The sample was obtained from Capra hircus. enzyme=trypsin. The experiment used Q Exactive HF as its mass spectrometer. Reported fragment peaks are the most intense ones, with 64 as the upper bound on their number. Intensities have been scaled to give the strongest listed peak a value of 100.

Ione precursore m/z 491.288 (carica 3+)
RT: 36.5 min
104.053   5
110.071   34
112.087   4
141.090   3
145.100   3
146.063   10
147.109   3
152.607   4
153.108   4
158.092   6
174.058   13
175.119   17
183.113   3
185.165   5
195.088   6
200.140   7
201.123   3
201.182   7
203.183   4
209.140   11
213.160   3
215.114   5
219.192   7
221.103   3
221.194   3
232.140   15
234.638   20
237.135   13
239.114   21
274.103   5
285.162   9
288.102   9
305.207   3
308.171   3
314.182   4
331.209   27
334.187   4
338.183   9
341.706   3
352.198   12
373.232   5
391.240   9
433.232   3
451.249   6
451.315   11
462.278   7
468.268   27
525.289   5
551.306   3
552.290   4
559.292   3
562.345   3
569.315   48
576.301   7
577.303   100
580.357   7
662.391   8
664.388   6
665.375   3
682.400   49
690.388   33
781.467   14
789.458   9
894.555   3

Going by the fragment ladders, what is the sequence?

The neutral mass calculated from the precursor m/z 491.288 and charge 3+ is 1470.842 Da.

y ladder as read from the C-terminus, with water plus a proton (19.018) as the base:
y1 175.119: +156.101 = R
y2 232.140: +57.021 = G
y3 331.209: +99.069 = V
y4 468.268: +137.059 = H
y5 569.315: +101.047 = T
y6 682.400: +113.085 = L/I
y7 781.467: +99.067 = V
y8 894.555: +113.088 = L/I
Last y -> MH+ (whole peptide): 577.29 = residues left unassigned

What the steps support is [577.29]LVLTHVGR; they leave the rest open. Each L may be isoleucine.

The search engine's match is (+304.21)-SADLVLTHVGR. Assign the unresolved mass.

577.29: (+304.21)-SAD, 577.301 by calculation
Peptide mass: 1470.846 Da (calculated).

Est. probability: 99%
Fragment matches: 110.071 imm. H, 112.087 imm. R-NH3, 158.092 y1-NH3, 175.119 y1, 185.165 LV-CO internal, 209.140 HV-CO internal, 213.160 LV internal, 215.114 y2-NH3, 221.103 TH-H2O internal, 232.140 y2, 234.638 y4^2, 237.135 HV internal, 239.114 TH internal, 285.162 y5^2, 314.182 y3-NH3, 331.209 y3, 334.187 LTH-H2O internal, 338.183 THV internal, 341.706 y6^2, 352.198 LTH internal, 391.240 y7^2, 468.268 y4, 551.306 y5-H2O, 552.290 y5-NH3, 569.315 y5, 664.388 y6-H2O, 665.375 y6-NH3, 682.400 y6, 781.467 y7, 894.555 y8